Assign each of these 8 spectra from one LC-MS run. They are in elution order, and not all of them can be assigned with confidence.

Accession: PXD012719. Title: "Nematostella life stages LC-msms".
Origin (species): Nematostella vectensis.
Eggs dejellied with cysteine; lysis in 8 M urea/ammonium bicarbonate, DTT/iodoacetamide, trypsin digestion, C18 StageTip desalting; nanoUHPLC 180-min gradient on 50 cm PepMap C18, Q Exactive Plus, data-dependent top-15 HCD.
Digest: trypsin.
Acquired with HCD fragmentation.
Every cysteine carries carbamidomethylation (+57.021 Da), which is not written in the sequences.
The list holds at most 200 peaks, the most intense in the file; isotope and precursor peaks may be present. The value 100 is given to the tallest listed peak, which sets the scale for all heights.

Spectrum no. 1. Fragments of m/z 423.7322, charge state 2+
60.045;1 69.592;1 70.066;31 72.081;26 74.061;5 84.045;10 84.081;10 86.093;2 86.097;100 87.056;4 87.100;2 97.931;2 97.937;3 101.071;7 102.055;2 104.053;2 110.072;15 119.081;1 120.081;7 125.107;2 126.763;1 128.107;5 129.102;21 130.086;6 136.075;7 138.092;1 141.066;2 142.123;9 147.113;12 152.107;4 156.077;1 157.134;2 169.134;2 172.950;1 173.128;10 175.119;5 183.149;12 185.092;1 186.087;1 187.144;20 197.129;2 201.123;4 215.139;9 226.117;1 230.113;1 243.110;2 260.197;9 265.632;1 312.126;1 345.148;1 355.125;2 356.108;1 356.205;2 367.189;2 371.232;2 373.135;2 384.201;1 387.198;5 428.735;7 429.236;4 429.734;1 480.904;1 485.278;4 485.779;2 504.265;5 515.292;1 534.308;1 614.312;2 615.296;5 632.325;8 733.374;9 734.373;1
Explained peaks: y1 = 147.113 | y2 = 260.197 | y4 = 504.265 | y5 = 632.325 | y6 = 733.374 | y6(2+) = 367.189 | b2 = 215.139 | y1-18 = 129.102 | y1-17 = 130.086 | y3-18 = 371.232 | y5-18 = 614.312 | y5-17 = 615.296 | b2-18 = 197.129 | a2 = 187.144 | TQ internal = 230.113 | QDE-18 internal = 355.125 | QDE internal = 373.135 | imm T = 74.061 | imm E-18 = 84.045 | imm K-17 = 84.081 | imm L/I = 86.097 | imm Q = 101.071 | imm E = 102.055 | imm L/I+i = 87.100 | y6+i = 734.373
Plausible peptides:
#1 LTQDELK [medium, 80%]
#2 something unlisted [very low, 20%]
Observed mass: 845.450 Da

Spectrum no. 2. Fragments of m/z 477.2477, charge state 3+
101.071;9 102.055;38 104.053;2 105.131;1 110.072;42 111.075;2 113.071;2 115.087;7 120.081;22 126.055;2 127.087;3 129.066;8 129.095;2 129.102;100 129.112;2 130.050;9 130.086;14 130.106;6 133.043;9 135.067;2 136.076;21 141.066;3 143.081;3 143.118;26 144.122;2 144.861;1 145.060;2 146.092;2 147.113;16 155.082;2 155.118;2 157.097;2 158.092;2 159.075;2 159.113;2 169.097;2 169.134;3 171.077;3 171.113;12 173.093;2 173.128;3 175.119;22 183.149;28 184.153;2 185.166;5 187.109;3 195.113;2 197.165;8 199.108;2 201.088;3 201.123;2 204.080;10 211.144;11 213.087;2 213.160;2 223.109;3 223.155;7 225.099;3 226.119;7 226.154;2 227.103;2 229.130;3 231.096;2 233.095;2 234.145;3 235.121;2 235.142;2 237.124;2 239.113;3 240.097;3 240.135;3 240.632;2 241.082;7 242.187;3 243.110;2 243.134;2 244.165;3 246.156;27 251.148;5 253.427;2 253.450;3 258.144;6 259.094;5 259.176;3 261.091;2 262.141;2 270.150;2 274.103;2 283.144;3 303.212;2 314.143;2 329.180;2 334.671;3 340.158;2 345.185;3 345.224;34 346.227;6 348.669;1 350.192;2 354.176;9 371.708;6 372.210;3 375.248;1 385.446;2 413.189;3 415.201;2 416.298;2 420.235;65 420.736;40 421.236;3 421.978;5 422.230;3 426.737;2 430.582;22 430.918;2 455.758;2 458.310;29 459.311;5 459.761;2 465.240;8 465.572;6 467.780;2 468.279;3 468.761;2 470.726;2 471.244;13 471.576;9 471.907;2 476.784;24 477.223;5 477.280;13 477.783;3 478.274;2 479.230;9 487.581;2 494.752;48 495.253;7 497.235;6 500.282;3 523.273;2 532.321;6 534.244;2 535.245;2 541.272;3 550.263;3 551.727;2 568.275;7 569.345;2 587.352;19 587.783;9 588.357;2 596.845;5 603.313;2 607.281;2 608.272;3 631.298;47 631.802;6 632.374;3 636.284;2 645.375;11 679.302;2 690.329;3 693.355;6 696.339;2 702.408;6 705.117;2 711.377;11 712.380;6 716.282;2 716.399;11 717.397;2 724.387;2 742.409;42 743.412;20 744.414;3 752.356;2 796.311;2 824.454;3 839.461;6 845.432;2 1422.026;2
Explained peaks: y1 = 175.119 | y2 = 246.156 | y3 = 345.224 | y4 = 458.310 | y5 = 587.352 | y6 = 716.399 | y7 = 845.432 | y1-17 = 158.092 | y5-18 = 569.345 | b2-18 = 239.113 | b2-17 = 240.097 | b4-17 = 497.235 | b5-17 = 568.275 | b6-18 = 696.339 | b6-18(2+) = 348.669 | b7-18(2+) = 413.189 | a1 = 101.071 | a2 = 229.130 | precursor-18(3+) = 471.244 | imm E = 102.055 | imm R = 129.112 | y3+i = 346.227 | y4+i = 459.311 | precursor-18(3+)+i = 471.576 | precursor-18(3+)+2i = 471.907 | y5+i = 588.357 | y6+i = 717.397
Plausible peptides:
#1 QQKEAEEELVAR [high, 98%]
Mods: none; Cleavages seen: 7 of 11; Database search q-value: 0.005; Organism: Nematostella vectensis; Observed mass: 1428.721 Da

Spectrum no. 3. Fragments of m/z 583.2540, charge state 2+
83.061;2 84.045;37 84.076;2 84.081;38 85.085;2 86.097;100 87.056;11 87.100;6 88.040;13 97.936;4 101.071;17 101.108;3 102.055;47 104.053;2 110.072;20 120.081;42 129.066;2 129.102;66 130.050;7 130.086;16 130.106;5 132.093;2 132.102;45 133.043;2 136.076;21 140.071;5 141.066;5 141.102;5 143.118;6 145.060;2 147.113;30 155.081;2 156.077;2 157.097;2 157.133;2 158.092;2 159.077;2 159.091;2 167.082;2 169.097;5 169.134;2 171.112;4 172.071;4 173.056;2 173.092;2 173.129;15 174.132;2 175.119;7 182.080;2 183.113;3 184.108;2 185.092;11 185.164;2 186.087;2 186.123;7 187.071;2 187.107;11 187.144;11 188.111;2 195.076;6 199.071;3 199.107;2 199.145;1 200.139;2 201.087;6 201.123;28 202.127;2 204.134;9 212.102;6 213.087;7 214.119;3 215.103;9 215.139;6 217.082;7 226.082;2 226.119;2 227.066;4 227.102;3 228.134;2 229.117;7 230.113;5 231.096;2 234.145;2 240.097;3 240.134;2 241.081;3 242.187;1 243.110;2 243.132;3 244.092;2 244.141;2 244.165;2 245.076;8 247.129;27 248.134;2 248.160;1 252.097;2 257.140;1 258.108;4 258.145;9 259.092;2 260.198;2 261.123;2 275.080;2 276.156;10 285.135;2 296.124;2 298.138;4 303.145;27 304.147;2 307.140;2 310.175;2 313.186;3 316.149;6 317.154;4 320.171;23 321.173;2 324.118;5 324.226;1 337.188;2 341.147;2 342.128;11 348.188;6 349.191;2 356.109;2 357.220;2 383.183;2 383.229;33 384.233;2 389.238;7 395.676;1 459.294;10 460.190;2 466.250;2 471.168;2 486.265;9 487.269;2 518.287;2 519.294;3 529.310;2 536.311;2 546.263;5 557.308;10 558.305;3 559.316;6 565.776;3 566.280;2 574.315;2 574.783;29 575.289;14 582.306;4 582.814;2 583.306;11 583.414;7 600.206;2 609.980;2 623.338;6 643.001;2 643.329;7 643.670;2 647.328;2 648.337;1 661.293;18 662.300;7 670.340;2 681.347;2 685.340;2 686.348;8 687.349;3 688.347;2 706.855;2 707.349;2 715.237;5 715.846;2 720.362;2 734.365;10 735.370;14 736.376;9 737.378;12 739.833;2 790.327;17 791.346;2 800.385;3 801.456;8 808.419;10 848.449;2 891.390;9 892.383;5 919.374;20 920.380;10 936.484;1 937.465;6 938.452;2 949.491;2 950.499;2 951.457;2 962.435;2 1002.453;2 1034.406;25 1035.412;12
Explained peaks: none
Plausible peptides: no peptide assigned
Observed mass: 1164.493 Da

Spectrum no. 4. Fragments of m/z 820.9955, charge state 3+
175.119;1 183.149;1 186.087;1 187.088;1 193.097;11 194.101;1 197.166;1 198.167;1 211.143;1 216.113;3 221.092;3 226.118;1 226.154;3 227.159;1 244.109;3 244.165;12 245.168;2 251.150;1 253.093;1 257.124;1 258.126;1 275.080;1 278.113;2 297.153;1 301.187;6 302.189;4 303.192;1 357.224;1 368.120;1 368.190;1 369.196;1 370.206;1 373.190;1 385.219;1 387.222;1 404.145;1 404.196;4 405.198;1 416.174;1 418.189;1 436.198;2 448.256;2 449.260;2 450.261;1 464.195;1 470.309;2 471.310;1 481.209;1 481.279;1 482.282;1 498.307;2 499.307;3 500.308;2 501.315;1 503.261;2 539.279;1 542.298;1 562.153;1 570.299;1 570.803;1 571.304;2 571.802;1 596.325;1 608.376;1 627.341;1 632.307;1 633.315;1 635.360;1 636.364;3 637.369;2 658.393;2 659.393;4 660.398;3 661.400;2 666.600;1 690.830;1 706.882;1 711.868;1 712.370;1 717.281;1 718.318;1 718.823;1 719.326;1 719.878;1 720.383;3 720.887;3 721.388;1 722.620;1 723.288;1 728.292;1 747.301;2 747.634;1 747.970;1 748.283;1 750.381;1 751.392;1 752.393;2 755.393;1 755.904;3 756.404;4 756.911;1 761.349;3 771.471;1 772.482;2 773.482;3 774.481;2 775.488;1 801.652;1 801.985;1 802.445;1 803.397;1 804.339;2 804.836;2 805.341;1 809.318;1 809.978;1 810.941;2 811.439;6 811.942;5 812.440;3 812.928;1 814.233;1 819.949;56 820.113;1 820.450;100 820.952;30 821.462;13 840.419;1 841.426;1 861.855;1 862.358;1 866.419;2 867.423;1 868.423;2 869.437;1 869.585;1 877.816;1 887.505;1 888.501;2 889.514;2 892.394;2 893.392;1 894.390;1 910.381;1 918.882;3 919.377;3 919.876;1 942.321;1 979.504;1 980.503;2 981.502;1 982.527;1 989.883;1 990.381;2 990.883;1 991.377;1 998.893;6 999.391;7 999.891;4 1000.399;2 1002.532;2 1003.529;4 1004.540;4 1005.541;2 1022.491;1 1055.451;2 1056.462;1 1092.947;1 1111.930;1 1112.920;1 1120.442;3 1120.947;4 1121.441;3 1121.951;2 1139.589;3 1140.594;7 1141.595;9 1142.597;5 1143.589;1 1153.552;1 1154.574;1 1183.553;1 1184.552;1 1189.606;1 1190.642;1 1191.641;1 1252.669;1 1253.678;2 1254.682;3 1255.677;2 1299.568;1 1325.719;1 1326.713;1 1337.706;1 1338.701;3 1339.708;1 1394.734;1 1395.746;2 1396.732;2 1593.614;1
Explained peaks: none
Plausible peptides: no peptide assigned
Observed mass: 2459.965 Da

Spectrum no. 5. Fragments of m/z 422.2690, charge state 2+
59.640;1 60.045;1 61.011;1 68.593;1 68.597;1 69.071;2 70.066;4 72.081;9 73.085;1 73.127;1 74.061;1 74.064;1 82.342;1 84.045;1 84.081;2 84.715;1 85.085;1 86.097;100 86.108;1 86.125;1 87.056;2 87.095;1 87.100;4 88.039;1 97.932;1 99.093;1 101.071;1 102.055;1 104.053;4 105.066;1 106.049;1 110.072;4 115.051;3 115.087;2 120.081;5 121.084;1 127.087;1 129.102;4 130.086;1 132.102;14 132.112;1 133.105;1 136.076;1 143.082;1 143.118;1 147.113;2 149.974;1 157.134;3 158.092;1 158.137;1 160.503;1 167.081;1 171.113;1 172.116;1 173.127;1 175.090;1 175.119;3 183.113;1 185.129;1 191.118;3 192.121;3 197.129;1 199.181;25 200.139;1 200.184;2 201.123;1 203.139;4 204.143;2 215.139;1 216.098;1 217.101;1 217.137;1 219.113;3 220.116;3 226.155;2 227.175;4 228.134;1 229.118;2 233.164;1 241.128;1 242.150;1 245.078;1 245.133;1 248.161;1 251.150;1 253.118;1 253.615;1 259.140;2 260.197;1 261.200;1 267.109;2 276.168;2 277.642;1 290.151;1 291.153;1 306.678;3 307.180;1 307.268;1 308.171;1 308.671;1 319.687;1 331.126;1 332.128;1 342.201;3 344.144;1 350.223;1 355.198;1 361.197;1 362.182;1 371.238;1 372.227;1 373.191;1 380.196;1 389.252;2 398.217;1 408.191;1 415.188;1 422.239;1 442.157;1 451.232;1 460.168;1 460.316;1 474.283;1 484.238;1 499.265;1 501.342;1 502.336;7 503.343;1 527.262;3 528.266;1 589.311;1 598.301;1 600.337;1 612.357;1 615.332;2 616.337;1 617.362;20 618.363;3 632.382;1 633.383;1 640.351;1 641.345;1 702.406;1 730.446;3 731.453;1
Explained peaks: y1 = 175.119 | y2 = 276.168 | y3 = 389.252 | y4 = 502.336 | y5 = 617.362 | y6 = 730.446 | b2 = 227.175 | b3 = 342.201 | y1-17 = 158.092 | y2-17 = 259.140 | y3-18 = 371.238 | y3-17 = 372.227 | y5-17 = 600.337 | a2 = 199.181 | LT-18 internal = 197.129 | ID-28 internal = 201.123 | LT internal = 215.139 | ID internal = 229.118 | imm T = 74.061 | imm L/I = 86.097 | imm D = 88.039 | a2+i = 200.184 | y4+i = 503.343 | y5+i = 618.363 | y6+i = 731.453
Plausible peptides:
#1 IIDLLTR [fairly high, 90%]
Mods: none; Cleavages seen: 6 of 6; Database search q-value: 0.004; Organism: Nematostella vectensis; Observed mass: 842.523 Da

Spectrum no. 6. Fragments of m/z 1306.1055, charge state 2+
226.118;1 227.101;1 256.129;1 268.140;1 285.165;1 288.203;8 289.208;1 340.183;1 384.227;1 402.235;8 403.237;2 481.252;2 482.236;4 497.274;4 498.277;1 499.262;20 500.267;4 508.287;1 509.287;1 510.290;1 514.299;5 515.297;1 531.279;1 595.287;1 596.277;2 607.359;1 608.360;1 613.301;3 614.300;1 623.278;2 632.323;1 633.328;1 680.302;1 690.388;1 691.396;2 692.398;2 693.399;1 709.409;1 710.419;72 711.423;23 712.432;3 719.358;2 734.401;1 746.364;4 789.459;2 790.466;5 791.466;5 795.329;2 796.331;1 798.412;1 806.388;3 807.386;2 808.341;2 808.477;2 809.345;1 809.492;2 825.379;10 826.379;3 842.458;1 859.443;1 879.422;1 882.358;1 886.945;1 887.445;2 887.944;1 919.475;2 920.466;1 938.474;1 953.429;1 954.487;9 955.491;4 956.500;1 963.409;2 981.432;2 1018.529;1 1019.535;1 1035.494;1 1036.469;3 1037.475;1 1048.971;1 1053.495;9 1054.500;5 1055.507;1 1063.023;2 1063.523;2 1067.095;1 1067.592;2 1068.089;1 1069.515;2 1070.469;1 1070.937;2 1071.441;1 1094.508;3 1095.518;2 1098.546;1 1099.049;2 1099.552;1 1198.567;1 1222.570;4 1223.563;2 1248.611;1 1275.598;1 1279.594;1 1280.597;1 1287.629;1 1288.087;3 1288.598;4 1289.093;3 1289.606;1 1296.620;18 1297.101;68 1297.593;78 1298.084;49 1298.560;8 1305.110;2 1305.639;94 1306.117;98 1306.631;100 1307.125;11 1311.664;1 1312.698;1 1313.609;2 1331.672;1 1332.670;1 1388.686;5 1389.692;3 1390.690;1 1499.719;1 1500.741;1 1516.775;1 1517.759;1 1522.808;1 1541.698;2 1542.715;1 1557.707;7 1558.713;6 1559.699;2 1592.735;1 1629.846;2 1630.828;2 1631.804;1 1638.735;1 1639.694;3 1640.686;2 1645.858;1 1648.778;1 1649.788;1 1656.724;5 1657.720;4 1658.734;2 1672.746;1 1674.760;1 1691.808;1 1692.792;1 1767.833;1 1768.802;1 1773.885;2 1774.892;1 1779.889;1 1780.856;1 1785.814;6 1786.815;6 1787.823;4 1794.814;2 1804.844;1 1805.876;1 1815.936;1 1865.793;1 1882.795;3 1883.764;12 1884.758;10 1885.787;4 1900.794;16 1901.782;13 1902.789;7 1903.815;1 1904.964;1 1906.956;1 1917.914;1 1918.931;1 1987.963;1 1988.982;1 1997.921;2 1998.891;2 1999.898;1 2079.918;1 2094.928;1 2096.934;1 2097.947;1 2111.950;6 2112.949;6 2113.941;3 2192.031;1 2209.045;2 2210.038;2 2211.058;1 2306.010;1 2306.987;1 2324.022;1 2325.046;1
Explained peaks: none
Plausible peptides: no peptide assigned
Observed mass: 2610.196 Da

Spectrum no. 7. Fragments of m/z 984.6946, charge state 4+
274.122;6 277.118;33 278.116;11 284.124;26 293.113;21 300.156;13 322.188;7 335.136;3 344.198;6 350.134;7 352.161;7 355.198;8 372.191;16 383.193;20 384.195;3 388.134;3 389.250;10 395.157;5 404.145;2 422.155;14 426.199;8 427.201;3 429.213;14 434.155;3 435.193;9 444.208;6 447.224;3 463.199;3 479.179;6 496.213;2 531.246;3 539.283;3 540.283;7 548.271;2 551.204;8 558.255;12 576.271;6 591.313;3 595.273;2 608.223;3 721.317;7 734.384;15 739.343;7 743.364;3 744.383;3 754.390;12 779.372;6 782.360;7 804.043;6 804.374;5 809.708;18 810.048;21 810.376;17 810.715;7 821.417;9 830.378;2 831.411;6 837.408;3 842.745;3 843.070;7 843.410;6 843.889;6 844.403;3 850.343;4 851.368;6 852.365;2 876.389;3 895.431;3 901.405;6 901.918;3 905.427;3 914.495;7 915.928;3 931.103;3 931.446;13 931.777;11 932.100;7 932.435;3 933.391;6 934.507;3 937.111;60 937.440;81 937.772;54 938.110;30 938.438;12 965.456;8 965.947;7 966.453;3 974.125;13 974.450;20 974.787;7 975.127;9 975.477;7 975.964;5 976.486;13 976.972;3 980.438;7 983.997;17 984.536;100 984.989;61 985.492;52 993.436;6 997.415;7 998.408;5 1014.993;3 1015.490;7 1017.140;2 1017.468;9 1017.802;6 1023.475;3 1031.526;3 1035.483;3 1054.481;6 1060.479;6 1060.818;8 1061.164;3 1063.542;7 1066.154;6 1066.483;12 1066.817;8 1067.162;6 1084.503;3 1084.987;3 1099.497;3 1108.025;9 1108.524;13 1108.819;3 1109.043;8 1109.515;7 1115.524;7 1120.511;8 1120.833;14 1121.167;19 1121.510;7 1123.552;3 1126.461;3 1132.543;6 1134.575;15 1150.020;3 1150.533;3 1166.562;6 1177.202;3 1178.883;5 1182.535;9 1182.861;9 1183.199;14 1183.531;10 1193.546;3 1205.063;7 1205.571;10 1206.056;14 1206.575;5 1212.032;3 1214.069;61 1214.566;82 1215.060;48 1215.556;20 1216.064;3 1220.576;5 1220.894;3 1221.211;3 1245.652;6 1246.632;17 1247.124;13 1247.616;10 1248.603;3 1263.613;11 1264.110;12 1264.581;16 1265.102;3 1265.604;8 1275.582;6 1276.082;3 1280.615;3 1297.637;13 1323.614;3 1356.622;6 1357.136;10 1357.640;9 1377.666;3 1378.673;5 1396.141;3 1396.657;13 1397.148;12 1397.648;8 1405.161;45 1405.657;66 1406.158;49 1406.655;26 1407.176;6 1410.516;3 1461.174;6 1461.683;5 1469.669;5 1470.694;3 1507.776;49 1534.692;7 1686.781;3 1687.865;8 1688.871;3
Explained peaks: none
Plausible peptides: unidentified
Observed mass: 3934.749 Da

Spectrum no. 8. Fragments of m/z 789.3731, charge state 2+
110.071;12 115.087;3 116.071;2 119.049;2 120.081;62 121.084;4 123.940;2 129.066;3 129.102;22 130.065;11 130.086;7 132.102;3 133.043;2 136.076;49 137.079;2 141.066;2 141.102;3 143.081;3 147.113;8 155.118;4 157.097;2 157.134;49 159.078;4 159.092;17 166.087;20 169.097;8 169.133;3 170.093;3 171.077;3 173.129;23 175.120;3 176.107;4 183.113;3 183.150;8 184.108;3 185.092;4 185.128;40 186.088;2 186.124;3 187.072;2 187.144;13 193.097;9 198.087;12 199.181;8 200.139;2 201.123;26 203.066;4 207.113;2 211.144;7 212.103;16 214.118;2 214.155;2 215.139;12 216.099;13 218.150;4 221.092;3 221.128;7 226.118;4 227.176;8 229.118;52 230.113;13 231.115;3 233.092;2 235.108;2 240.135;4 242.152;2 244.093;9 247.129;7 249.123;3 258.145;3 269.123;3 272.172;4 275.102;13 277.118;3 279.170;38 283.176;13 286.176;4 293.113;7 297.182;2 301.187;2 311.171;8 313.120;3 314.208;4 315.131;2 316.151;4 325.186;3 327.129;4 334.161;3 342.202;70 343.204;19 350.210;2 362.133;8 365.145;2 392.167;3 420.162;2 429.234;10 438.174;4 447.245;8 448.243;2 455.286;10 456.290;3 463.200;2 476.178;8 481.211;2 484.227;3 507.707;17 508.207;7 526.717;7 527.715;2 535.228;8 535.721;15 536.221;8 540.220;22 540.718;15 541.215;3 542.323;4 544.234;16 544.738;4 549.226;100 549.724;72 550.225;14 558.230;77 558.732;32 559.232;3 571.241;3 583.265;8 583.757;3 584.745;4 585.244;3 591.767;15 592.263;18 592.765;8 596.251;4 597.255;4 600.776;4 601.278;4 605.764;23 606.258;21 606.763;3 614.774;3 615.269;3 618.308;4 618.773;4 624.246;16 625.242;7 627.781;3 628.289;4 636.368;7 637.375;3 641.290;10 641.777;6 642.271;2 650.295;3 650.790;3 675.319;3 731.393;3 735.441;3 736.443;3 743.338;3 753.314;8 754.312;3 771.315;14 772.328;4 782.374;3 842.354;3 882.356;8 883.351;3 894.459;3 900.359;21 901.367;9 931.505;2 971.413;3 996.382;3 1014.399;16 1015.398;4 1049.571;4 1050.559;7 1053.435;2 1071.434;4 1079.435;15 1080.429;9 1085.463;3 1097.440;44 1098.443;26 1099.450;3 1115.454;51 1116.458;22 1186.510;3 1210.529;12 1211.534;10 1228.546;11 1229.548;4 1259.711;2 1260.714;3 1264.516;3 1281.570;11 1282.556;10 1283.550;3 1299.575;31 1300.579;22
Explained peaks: none
Plausible peptides: unidentified
Observed mass: 1576.732 Da